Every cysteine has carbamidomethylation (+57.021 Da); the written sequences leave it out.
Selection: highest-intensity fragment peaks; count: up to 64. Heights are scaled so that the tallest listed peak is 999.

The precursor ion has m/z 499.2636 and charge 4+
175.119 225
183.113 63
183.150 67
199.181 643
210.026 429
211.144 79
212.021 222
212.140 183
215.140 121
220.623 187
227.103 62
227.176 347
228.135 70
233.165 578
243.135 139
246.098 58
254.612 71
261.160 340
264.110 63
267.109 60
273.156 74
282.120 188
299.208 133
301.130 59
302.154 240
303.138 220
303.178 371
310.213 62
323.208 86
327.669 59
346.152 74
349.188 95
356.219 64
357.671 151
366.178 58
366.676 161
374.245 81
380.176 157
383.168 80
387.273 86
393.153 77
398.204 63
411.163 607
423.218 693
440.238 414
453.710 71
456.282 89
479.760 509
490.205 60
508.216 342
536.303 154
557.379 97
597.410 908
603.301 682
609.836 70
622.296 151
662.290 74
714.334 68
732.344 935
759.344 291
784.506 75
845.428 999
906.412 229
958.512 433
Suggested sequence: no confident match

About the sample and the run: The sample originates from Candidatus Nitrospira inopinata. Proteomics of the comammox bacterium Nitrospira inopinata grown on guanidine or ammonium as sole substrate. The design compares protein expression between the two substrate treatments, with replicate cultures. The proteins had been digested by trypsin. MS/MS on Q Exactive HF, fragmentation by HCD.